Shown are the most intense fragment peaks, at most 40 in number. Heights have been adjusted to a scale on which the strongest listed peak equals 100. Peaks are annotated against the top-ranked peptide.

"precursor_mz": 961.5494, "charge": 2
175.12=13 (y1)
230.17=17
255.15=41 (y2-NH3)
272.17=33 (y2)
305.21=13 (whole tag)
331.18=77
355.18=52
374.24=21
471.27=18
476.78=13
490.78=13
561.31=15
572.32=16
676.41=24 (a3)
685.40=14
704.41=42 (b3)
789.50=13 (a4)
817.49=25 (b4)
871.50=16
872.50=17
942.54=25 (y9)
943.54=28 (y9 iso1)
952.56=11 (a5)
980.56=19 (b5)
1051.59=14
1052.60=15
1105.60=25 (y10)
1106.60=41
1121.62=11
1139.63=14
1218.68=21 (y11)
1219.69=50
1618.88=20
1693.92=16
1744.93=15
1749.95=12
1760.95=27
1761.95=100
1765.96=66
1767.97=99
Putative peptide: (+304.21)-HYVLYGLVAAMQPR
How sure: tentative
Could also be: none
Precursor neutral mass: 1921.084 Da

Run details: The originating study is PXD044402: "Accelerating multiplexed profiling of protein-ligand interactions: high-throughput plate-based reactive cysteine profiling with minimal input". The sample was obtained from Homo sapiens. The sample: strain: HEK293T; material: cell lysate; extract: DBIA-labelled cysteine peptides, streptavidin enrichment. Proteolytic enzyme: trypsin. These are HCD spectra acquired on Orbitrap Eclipse.